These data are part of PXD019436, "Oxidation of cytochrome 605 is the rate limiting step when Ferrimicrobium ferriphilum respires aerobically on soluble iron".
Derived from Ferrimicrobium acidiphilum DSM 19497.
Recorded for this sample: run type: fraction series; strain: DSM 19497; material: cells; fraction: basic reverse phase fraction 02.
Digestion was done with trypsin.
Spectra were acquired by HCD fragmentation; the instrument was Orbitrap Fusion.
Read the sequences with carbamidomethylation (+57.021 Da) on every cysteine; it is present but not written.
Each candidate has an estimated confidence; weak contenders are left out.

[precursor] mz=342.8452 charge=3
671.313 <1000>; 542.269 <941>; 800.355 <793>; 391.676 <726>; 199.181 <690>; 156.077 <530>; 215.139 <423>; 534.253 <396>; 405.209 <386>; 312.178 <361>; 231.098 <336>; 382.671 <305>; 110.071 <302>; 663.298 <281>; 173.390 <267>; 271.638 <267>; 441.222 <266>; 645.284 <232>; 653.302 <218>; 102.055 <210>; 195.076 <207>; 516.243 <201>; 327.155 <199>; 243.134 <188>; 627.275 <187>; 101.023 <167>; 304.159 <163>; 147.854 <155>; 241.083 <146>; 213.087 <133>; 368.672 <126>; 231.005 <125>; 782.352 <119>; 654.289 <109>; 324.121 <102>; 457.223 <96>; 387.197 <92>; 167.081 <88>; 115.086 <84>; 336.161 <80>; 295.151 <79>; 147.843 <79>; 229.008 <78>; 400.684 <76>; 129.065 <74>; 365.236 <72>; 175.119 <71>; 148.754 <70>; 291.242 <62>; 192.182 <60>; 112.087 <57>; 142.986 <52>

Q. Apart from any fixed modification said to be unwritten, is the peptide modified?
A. No reportable modification.

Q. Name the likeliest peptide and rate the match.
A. LIEETERH, probability 99%

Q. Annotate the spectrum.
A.
* 102.055 = immonium E
* 110.071 = immonium H
* 112.087 = immonium R-NH3
* 156.077 = y1
* 199.181 = a2
* 213.087 = int(ET-H2O)
* 215.139 = int(IE-CO)
* 231.098 = int(ET)
* 243.134 = int(IE)
* 271.638 = y4++
* 295.151 = y2-NH3
* 312.178 = y2
* 327.155 = y5-H2O++
* 336.161 = y5++
* 387.197 = int(TER)
* 391.676 = y6-H2O++
* 400.684 = y6++
* 441.222 = y3
* 457.223 = y7++
* 516.243 = int(ETER)
* 542.269 = y4
* 653.302 = y5-H2O
* 654.289 = y5-NH3
* 671.313 = y5
* 782.352 = y6-H2O
* 800.355 = y6

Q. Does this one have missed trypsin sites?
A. Yes: after R7 (1 in all).

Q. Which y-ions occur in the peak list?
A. y1, y2, y3, y4, y5, y6 and y7.